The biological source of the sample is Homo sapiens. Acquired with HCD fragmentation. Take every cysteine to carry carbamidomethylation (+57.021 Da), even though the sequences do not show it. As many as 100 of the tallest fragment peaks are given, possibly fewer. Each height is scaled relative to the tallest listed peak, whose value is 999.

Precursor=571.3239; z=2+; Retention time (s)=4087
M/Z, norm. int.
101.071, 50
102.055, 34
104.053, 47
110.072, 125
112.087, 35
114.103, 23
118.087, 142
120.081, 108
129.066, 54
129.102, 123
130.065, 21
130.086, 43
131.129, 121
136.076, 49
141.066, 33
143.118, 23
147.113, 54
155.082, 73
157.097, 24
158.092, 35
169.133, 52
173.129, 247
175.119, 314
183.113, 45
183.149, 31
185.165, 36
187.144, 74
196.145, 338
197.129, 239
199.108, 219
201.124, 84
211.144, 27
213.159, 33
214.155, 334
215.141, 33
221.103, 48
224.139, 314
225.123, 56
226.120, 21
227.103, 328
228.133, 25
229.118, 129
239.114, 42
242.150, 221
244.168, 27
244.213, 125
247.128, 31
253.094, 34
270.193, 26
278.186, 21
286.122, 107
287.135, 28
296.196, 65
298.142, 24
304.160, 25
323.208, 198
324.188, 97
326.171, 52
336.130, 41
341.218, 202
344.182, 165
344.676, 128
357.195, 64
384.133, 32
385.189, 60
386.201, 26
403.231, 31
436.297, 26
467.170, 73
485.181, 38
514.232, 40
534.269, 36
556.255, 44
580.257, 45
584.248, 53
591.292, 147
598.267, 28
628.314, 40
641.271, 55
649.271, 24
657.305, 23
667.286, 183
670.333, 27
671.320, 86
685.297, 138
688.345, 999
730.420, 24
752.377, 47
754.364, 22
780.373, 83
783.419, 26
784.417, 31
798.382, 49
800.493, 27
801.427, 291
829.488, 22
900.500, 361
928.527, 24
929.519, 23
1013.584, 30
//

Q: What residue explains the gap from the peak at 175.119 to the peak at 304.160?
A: Observed difference: 129.041. Matching residue: glutamate (E). Residue mass: 129.043.

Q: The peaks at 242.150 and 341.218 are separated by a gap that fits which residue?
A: Gap of 99.068 observed, consistent with residue mass 99.068 for valine (V).

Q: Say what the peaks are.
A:
y1 +R 175.119
y2 +E 304.160
y3 +V 403.231
y4 +M 534.269
y5 +G 591.292
y6 +P 688.345
y6++ 344.676
y7 +L 801.427
y8 +V 900.500
y9 +L 1013.584
b2 +QL 242.150
b3 +V 341.218
y1-NH3 158.092
y2-NH3 287.135
y3-NH3 386.201
y6-H2O 670.333
y6-NH3 671.320
y7-H2O 783.419
b2-H2O 224.139
b2-NH3 225.123
b3-H2O 323.208
b3-NH3 324.188
b4-H2O 436.297
a1 101.071
a2 214.155
internal PG 155.082
internal LP-CO 183.149
internal LV-CO 185.165
internal VE-CO 201.124
internal LP 211.144
internal LV 213.159
internal VE 229.118
internal PGM 286.122
internal PGMV 385.189
internal PGMVE 514.232
imm E 102.055
imm M 104.053
imm R-NH3 112.087

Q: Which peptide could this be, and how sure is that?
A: QLVLPGMVER [near certain, 99%]

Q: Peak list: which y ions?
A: y1, y2, y3, y4, y5, y6, y7, y8 and y9.

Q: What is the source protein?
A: Very-long-chain 3-oxoacyl-CoA reductase (HSD17B12, Q53GQ0), residues 170 to 179.

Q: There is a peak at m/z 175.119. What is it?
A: The peak at m/z 175.119 is y1: the last residue (R), charge 1+.